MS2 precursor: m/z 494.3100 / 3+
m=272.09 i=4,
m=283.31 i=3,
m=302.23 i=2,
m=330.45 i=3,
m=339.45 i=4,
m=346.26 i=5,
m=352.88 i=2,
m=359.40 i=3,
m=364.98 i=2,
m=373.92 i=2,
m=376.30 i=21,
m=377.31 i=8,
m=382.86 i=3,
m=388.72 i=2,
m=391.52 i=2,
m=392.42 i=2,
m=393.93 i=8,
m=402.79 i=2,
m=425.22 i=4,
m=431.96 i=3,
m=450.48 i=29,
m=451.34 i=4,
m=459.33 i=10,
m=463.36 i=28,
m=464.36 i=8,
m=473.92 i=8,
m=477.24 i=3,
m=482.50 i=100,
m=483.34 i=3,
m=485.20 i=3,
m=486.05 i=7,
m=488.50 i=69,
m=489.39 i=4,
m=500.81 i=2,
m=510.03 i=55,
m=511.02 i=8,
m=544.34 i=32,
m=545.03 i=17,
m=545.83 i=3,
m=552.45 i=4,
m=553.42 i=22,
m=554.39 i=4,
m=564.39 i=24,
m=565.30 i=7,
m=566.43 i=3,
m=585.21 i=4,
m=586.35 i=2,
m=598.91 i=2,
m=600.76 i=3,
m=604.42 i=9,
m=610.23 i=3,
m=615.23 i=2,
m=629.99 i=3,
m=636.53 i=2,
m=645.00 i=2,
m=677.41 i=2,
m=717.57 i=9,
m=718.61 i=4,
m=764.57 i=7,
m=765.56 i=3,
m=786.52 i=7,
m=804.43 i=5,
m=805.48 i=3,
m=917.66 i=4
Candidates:
  [TMT6plex]-FNLISLTSK[TMT6plex]	very strong
Chemical formula: C63[13C]8H119N13[15N]2O18 | Precursor mass error: +1.0 ppm | Intensity explained: 49% | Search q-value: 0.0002 | Protein: Signal-induced proliferation-associated 1-like protein 3 (SIPA1L3, O60292) | Position in protein: 844-852 | Species: Homo sapiens
Annotation:
376.30	y_1
382.86	y_5 2+
393.93	b_5-H2O 2+
450.48	b_6-H2O 2+
459.33	b_6 2+
463.36	y_2
464.36	y_2 iso1
488.50	parent-H2O 3+
510.03	b_7 2+
564.39	y_3
565.30	y_3 iso1
604.42	b_3
677.41	y_4
717.57	b_4
718.61	b_4 iso1
764.57	y_5
765.56	y_5 iso1
917.66	b_6

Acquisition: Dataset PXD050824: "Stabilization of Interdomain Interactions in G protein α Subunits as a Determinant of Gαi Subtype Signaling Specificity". Sample: Homo sapiens. The protease used was trypsin. Measured on Orbitrap Fusion (CID). Expect fragment mass errors of up to 0.5 m/z.